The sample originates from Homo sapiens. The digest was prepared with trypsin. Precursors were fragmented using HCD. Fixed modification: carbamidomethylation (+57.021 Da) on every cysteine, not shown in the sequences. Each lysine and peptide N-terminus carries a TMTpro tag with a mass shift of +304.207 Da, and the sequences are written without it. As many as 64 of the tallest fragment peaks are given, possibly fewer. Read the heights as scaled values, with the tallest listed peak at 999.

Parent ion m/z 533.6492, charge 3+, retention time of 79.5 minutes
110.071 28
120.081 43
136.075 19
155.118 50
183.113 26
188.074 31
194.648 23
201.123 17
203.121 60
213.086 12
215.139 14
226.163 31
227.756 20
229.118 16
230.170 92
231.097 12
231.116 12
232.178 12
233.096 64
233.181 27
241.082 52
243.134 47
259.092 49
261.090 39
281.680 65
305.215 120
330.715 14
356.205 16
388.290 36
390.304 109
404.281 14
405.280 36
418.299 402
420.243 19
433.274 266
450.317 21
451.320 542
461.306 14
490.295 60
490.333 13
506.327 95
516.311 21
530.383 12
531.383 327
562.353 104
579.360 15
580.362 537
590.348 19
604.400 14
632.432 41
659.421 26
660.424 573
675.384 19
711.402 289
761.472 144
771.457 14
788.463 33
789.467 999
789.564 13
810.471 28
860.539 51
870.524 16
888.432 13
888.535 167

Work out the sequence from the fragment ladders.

The 3+ precursor at m/z 533.6492 corresponds to a neutral mass of 1597.926 Da.

y series, read from the C-terminus, beginning at water plus a proton (19.018):
y1 451.320: +432.302 = K(+304.21)
y2 580.362: +129.042 = E
y3 711.402: +131.040 = M
y4 810.471: +99.069 = V
The last y ion falls 788.46 short of MH+, which corresponds to a gap (residues unknown)

For the b series, read from the N-terminus and start from a proton (1.007):
b1 418.299: +417.292 = L/I with the terminal +304.21
b2 531.383: +113.084 = L/I
b3 660.424: +129.041 = E
b4 789.467: +129.043 = E
b5 888.535: +99.068 = V
Whole peptide (MH+, less water) minus the last b ion: 692.39 = a gap (residues unknown)

The peptide comes out as ILEEVMEK, calculated mass 1597.925 Da. The masses do not tell L from I, so that choice is not read from the ladders.

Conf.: 99%
Matched peaks: {"y1 +K": 451.320, "y1(2+)": 226.163, "y2 +E": 580.362, "y3 +M": 711.402, "y3(2+)": 356.205, "y4 +V": 810.471, "b1 +I": 418.299, "b2 +L": 531.383, "b3 +E": 660.424, "b4 +E": 789.467, "b5 +V": 888.535, "y2-H2O": 562.353, "y2-H2O(2+)": 281.680, "b4-H2O": 771.457, "b5-H2O": 870.524, "a1": 390.304, "a3": 632.432, "a4": 761.472, "a5": 860.539, "int(EV-CO)": 201.123, "int(VM-CO)": 203.121, "int(LE-CO)": 215.139, "int(EV)": 229.118, "int(EE-CO)": 231.097, "int(VM)": 231.116, "int(ME-CO)": 233.096, "int(EE-H2O)": 241.082, "int(LE)": 243.134, "int(EE)": 259.092, "int(ME)": 261.090, "tag ion": 305.215}